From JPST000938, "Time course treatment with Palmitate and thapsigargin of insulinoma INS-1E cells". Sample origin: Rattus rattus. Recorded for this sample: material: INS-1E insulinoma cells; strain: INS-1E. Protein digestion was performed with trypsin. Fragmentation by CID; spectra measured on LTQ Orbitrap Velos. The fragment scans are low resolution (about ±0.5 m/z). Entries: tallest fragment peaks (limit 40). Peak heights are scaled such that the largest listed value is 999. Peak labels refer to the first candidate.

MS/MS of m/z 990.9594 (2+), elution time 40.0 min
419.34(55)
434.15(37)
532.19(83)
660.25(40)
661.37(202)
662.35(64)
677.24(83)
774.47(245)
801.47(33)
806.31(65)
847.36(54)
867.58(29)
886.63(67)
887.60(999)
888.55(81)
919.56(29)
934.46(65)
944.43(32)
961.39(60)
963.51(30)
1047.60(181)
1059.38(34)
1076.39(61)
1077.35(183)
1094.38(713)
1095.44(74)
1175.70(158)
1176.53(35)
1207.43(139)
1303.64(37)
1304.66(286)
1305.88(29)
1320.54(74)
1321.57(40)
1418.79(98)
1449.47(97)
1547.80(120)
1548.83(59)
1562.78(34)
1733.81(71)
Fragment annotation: 434.15 is y4 | 677.24 is y6 +NE | 806.31 is y7 +E | 934.46 is y8 +Q | 1094.38 is y9 +C[Carbamidomethyl] | 1207.43 is y10 +I | 1320.54 is y11 +L | 1449.47 is y12 +E | 1562.78 is y13 +I | 419.34 is b1 +[iTRAQ8plex]-N | 532.19 is b2 +I | 661.37 is b3 +E | 774.47 is b4 +L | 887.60 is b5 +I | 1047.60 is b6 +C[Carbamidomethyl] | 1175.70 is b7 +Q | 1304.66 is b8 +E | 1418.79 is b9 +N | 1547.80 is b10 +E | 1733.81 is b12 +GE | 660.25 is y6-NH3 | 1076.39 is y9-H2O | 1077.35 is y9-NH3 | 1303.64 is y11-NH3 | 662.35 is b3 iso1 | 888.55 is b5 iso1 | 1095.44 is y9 iso1 | 1176.53 is b7 iso1 | 1321.57 is y11 iso1 | 1548.83 is b10 iso1
Hits:
* [iTRAQ8plex]-NIELIC[Carbamidomethyl]QENEGEND, 99%
Elemental formula: C73[13C]7H129N22[15N]O33S
Theoretical neutral mass: 1979.9049 Da
Error: -0.3 ppm
Intensity explained: 92%
Cleavages seen: 11 of 13
Order not shown by the fragments: G11-E12, N13-D14